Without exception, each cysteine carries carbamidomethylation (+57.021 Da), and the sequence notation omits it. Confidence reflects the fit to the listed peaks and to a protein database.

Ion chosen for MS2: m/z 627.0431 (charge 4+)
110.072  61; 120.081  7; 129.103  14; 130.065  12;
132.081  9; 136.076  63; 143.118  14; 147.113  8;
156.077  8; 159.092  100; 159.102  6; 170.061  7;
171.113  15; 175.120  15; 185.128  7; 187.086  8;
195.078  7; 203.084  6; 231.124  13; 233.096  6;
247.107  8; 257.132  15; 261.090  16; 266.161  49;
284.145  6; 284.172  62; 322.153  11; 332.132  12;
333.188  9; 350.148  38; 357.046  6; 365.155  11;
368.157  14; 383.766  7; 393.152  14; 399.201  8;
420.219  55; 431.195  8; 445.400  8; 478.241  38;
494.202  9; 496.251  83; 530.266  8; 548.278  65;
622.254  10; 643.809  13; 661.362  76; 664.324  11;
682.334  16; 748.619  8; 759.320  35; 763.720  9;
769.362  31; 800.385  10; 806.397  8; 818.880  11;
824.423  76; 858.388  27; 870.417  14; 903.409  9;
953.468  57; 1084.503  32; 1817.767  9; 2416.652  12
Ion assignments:
  147.113 y1
  284.172 y2
  399.201 y3
  496.251 y4
  682.334 y5
  769.362 y6
  870.417 y7
  393.152 b4
  494.202 b5
  622.254 b6
  759.320 b7
  858.388 b8
  643.809 b11++
  129.103 y1-H2O
  266.161 y2-H2O
  478.241 y4-H2O
  664.324 y5-H2O
  903.409 b15-H2O++
  365.155 a4
  350.148 int PDH
  110.072 imm H
  136.076 imm Y
  159.092 imm W
Rank 1: [-17.0265]-QGSHTQHVKHYWYTSWPDHK
Confidence: 0.99
Next best: nothing close
Formula: C116H153N33O31; Calculated mass: 2504.1410 Da; Bonds covered: 13 of 19; Source protein: Receptor-type tyrosine-protein phosphatase R (PTPRR, Q15256); Neutral mass: 2504.143 Da; Order taken from the database: Q1-H4, K9-Y11, W12-Y13

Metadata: Biological source: Homo sapiens. The protein sample was treated with trypsin for digestion. For these spectra the fragmentation method was HCD.